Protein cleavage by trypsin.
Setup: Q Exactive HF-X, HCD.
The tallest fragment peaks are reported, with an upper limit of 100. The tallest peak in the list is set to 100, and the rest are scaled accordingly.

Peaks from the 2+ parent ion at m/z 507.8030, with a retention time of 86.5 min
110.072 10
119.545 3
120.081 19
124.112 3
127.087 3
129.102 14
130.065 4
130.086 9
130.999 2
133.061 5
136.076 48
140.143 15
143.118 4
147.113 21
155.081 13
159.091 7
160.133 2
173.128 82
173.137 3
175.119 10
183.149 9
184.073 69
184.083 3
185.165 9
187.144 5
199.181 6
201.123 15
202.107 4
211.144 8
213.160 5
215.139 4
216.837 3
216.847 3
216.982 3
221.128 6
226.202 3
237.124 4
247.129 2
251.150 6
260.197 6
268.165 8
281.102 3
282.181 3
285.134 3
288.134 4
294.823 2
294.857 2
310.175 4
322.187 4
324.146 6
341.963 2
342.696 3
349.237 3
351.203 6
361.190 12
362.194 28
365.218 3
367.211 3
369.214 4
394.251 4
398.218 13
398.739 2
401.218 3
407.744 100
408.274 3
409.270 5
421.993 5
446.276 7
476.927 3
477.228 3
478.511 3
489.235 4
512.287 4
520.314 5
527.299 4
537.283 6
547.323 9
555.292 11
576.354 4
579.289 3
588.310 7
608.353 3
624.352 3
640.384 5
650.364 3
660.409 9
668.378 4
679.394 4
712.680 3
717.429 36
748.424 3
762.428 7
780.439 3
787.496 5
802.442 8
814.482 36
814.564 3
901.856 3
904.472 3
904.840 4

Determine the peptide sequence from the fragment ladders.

The neutral mass of the precursor (m/z 507.8030, 2+) is 1013.591 Da.

y series read C-terminus first; origin at water plus a proton (19.018):
y1 147.113: +128.095 = K
y2 260.197: +113.084 = L/I
y3 446.276: +186.079 = W
y4 547.323: +101.047 = T
y5 660.409: +113.086 = L/I
y6 717.429: +57.020 = G
y7 814.482: +97.053 = P
Last y -> MH+ (whole peptide): 200.12 = a gap, perhaps L/I + S, or T + V

So far the sequence reads {200.12}PGLTWLK, with masses in place of the unread parts. Each L may be isoleucine.

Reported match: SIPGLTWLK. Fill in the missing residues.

Gap 200.12 -> SI (200.116)
Calculated mass 1013.591 Da; observed 1013.591 Da.

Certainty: confident
Fragment matches: {"y1-18": 129.102, "y1-17": 130.086, "y1": 147.113, "W immonium": 159.091, "a2": 173.128, "b2": 201.123, "y2": 260.197, "internal IPG": 268.165, "internal PGLT": 369.214, "y7-18^2": 398.739, "internal LTW": 401.218, "y7^2": 407.744, "y3": 446.276, "y4": 547.323, "internal PGLTW": 555.292, "y5": 660.409, "internal PGLTWL": 668.378, "y6": 717.429, "y7": 814.482}